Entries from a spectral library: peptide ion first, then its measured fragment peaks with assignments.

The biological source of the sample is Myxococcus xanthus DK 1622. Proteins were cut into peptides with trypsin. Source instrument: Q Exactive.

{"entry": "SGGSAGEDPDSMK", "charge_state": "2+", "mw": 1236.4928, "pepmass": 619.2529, "mzs": [949.387,892.411,878.357,828.422,821.334,692.291,648.325,647.212,609.772,577.264,519.289,473.245,463.259,446.711,445.246,374.176,373.172,365.185,360.152,355.161,342.141,314.145,300.119,297.119,289.114,276.168,271.104,261.121,255.109,246.181,244.130,244.093,228.099,227.117,226.082,217.082,216.098,202.083,198.087,187.071,184.072,175.118,159.077,157.097,147.113,145.061,131.082,130.087,129.103,117.066,102.056,98.984], "intensities": [0.33,0.07,0.88,0.10,0.08,0.30,0.18,0.06,0.20,1.00,0.06,0.15,0.30,0.40,0.18,0.31,0.26,0.19,0.07,0.29,0.22,0.06,0.07,0.08,0.18,0.06,0.20,0.06,0.06,0.43,0.07,0.23,0.07,0.05,0.16,0.22,0.05,0.48,0.16,0.07,0.17,0.05,0.07,0.07,0.37,0.58,0.07,0.10,0.34,0.17,0.05,0.05], "assignment": ["y9","","y8","","y7","y6","","","","y5","","","","","","","","y3","b5","","b5-H2O","","int(PDS)","","b4","","b4-H2O","a4","","","","","","","","","int(GSA)","b3","int(GSA-H2O)","int(GE)","b3-H2O","","int(SA)","","y1","b2","int(SA-CO)","y1-NH3","y1-H2O","a2","immonium E",""]}
Est. probability: 99%

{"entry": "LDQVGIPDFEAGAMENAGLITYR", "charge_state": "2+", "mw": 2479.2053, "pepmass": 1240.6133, "mzs": [2024.984,1957.878,1854.871,1837.854,1642.791,1589.708,1531.813,1495.710,1366.677,1295.644,1238.625,1211.620,1202.602,1167.588,1036.534,928.441,927.951,907.506,793.456,722.422,688.296,626.351,609.328,608.337,598.356,581.325,560.231,552.312,527.283,524.307,515.322,513.269,496.240,495.255,489.199,485.269,478.230,468.246,456.246,452.288,439.231,425.239,414.201,400.183,399.224,381.211,367.198,360.156,357.177,353.218,348.156,343.162,285.157,274.187,270.181,244.092,229.118,228.134,227.618,226.119,213.087,200.140,175.119,171.113], "intensities": [0.10,0.05,1.00,0.05,0.11,0.02,0.02,0.07,0.14,0.11,0.03,0.22,0.02,0.05,0.05,0.05,0.03,0.07,0.04,0.05,0.03,0.09,0.03,0.06,0.07,0.05,0.03,0.04,0.02,0.03,0.03,0.17,0.08,0.04,0.04,0.05,0.03,0.03,0.04,0.03,0.10,0.05,0.04,0.08,0.05,0.08,0.03,0.03,0.18,0.09,0.03,0.03,0.02,0.03,0.04,0.06,0.04,0.05,0.02,0.02,0.04,0.02,0.07,0.03], "assignment": ["y19","","y17","y17-NH3","y15","","","y14","y13","y12","y11","","","y10","y9","","y17²⁺","y8","y7","y6","","b6","b6-NH3","b6-H2O","a6","","","y4","","","","b5","b5-NH3","b5-H2O","int(PDFE)","a5","","","b4","","y3","","","int(DQVG)","","","","int(PDF)","b3","","int(FEA)","int(DQV)","int(QVG)","","int(VGI)","int(DQ)","b2","int(QV)","","","int(PD)","int(QV-CO)","y1","int(GI)"]}
Est. probability: 99%

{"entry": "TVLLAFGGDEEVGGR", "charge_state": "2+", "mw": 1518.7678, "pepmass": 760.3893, "mzs": [1319.666,1207.551,1206.593,1093.487,1078.037,1022.452,877.421,875.387,829.433,818.354,716.416,663.322,662.330,646.312,458.758,385.244,367.235,327.238,314.207,298.211,296.195,289.161,284.185,266.175,242.150,232.140,229.155,227.175,201.124,199.692,199.181,175.119,173.129,157.134,147.076,129.102,120.081], "intensities": [0.19,0.10,0.39,0.94,0.10,1.00,0.13,0.94,0.09,0.12,0.47,0.10,0.24,0.31,0.08,0.22,0.09,0.08,0.70,0.07,0.09,0.09,0.78,0.09,0.23,0.09,0.78,0.28,0.96,0.07,0.20,0.23,0.52,0.07,0.07,0.29,0.10], "assignment": ["y13","","y12","y11","","y10","","y9","","y8","","","","y6","","","","","b3","int(LLA)","b3-H2O","y3","","","","y2","","int(LL)","b2","","int(LL-CO)","y1","a2","","","","immonium F"]}
Est. probability: 99%

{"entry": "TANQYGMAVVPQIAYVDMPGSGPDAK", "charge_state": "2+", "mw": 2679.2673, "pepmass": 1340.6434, "mzs": [2103.027,1914.952,1844.906,1843.931,1746.851,1745.878,1744.853,1726.849,1647.762,1645.790,1628.762,1428.644,1420.672,1307.598,1236.554,1073.496,1035.500,1017.491,974.427,936.429,919.403,918.432,901.391,891.403,859.397,841.385,837.357,820.329,819.350,803.307,802.321,788.387,787.402,766.317,749.289,748.317,732.263,731.280,728.357,710.347,690.326,672.371,665.274,648.246,631.303,617.269,600.250,578.257,574.288,561.229,550.261,522.238,511.217,487.251,430.228,415.194,410.239,339.203,287.137,284.185,243.110,226.119,226.082,218.150], "intensities": [0.06,0.08,0.03,0.13,0.02,0.17,0.34,0.03,0.15,1.00,0.06,0.03,0.09,0.16,0.15,0.13,0.07,0.07,0.23,0.15,0.14,0.13,0.03,0.03,0.38,0.03,0.14,0.16,0.11,0.03,0.09,0.03,0.07,0.06,0.06,0.07,0.02,0.03,0.84,0.09,0.03,0.07,0.02,0.03,0.06,0.06,0.03,0.12,0.06,0.05,0.04,0.02,0.11,0.10,0.06,0.09,0.03,0.07,0.03,0.13,0.12,0.04,0.03,0.03], "assignment": ["y21","y19","","y18","","","y17","y17-H2O","","y16","y16-NH3","","y14","y13","y12","y11","b10","b10-H2O","y10","b9","b9-NH3","","","","y9","y9-H2O","b8","b8-NH3","b8-H2O","","","","","b7","b7-NH3","b7-H2O","","","y8","y8-H2O","","int(PQIAYV)","","","y7","b6-H2O","","b5","y6","b5-NH3","a5","","int(PGSGPD)","y5","y4","b4","int(PQIA)","int(PQI)","b3","","int(NQ)","int(PQ)","","y2"]}
Est. probability: 99%